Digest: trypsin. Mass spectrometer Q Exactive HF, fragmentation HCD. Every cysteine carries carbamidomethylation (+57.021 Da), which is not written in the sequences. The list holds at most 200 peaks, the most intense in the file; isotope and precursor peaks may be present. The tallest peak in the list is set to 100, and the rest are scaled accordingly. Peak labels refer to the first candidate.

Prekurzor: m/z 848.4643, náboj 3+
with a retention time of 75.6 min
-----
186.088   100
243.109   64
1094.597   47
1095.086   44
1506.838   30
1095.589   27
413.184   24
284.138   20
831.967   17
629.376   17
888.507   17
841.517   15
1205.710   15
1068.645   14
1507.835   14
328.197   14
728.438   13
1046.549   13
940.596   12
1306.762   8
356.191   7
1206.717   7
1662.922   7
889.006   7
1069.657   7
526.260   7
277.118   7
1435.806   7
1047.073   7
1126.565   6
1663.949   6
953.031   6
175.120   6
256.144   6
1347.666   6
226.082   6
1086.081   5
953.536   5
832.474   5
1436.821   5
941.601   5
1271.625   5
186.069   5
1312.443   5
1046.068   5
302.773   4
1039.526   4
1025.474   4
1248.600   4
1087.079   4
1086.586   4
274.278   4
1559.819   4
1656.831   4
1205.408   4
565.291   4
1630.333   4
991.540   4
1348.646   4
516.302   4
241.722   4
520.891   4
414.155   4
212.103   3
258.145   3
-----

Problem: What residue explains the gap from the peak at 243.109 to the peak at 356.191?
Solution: The spacing comes out at 113.082. That corresponds to leucine or isoleucine (L/I), residue mass 113.084.

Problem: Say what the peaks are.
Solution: 175.120 [y1 +R]; 629.376 [y5]; 728.438 [y6 +V]; 841.517 [y7 +L]; 940.596 [y8 +V]; 1068.645 [y9 +Q]; 1205.710 [y10 +H]; 1306.762 [y11 +T]; 1435.806 [y12 +E]; 1506.838 [y13 +A]; 1662.922 [y15 +GV]; 831.967 [y15(2+)]; 888.507 [y16(2+) +L]; 953.031 [y17(2+) +E]; 1046.068 [y18(2+) +W]; 1094.597 [y19(2+) +P]; 186.088 [b2 +NA]; 243.109 [b3 +G]; 356.191 [b4 +L]; 1086.081 [y19-17(2+)]; 226.082 [b3-17]; 328.197 [a4]; 256.144 [internal PW-28]; 284.138 [internal PW]; 413.184 [internal PWE]; 832.474 [y15(2+)+i]; 889.006 [y16(2+)+i]; 941.601 [y8+i]; 953.536 [y17(2+)+i]; 1069.657 [y9+i]; 1086.586 [y19-17(2+)+i]; 1087.079 [y19-17(2+)+2i]; 1206.717 [y10+i]; 1436.821 [y12+i]; 1507.835 [y13+i]

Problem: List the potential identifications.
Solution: NAGLPWELGVAETHQVLVLNNLR (prob. 0.99)

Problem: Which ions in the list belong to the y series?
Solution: y1, y5, y6, y7, y8, y9, y10, y11, y12, y13, y15, y16, y17, y18 and y19.

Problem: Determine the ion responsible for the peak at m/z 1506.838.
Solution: The ion at m/z 1506.838 is y13, corresponding to the last 13 residues (AETHQVLVLNNLR), charge 1+.

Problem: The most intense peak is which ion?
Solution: Peak at m/z 186.088, assigned b2: the first 2 residues (NA), charge 1+.

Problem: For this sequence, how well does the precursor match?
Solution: Calculated m/z 848.4625 implies an error of +2.1 ppm.